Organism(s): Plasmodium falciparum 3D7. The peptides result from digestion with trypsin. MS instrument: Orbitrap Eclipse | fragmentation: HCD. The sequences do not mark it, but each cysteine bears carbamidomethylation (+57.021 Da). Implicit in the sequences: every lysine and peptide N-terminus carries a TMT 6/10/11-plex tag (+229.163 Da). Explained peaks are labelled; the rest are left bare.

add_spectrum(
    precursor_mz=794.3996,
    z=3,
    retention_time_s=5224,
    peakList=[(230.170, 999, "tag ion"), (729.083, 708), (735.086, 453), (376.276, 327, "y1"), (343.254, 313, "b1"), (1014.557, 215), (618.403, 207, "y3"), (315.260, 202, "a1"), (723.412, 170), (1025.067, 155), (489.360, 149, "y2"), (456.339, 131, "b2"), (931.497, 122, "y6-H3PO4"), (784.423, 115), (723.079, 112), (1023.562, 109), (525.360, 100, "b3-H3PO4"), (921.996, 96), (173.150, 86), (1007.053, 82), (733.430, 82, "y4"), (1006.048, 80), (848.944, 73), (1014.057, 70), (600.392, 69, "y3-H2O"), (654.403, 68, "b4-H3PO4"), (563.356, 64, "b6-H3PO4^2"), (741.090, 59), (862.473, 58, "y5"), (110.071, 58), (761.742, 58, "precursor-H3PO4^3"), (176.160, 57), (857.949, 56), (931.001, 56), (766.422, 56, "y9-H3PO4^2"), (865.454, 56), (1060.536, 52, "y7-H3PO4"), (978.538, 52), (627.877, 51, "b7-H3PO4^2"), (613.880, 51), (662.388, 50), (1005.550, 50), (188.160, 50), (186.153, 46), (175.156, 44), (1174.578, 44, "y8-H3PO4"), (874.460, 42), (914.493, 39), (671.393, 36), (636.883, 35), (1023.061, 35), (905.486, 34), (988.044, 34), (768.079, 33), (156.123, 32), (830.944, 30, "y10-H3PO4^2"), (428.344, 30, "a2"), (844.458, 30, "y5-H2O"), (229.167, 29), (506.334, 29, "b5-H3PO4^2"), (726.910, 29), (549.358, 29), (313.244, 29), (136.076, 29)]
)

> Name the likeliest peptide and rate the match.
IIS[+79.9663]EKNES[+79.9663]EDEIK
Match probability: 99%
Lower-ranked matches: none in contention

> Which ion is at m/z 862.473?
What appears at m/z 862.473 is y5, namely the last 5 residues (EDEIK), charge 1+.

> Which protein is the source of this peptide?
GRAM domain-containing protein (PF3D7_0803600.1, A0A146M1U1), residues 828 to 840.